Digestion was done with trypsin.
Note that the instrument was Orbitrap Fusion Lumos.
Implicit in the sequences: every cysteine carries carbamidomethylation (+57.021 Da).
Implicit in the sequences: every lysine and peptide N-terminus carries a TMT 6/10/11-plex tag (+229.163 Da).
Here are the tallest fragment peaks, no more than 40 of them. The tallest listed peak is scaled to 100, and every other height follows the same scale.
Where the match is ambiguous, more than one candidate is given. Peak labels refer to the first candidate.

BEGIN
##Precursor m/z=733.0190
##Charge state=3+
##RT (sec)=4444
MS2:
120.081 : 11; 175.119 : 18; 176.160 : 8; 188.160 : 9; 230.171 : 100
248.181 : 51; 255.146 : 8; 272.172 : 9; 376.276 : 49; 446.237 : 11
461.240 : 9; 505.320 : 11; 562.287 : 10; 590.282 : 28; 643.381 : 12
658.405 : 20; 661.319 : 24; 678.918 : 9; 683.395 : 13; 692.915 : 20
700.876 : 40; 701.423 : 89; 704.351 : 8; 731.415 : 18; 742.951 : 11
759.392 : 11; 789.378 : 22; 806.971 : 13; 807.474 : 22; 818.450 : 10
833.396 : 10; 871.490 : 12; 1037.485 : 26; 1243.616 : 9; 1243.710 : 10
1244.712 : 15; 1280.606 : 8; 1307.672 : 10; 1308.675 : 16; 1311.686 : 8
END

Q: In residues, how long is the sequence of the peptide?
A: It contains 18 residues.

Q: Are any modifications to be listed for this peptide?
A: Modifications to report: none.

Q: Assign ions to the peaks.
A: whole tag at 230.171; b3 at 590.282; y9 at 1037.485; b4 at 661.319; b5 at 789.378; y1 at 175.119; Imm-F at 120.081; y4 at 446.237; y7 at 833.396; a3 at 562.287; y2 at 272.172; b2 at 461.240; y2-17 at 255.146; y12 at 1280.606

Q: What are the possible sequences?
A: ACEAQQSGVGFCNLSSPR
Assignment confidence: 99%

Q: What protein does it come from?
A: Sodium- and chloride-dependent glycine transporter 2 (Slc6a5, Q761V0), residues 71 to 88 (other genes whose proteins hold it: 1).

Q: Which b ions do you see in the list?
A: b2, b3, b4 and b5.

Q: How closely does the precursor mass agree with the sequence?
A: Theoretical m/z = 733.0158, thus error = +4.4 ppm.

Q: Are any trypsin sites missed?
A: No missed sites.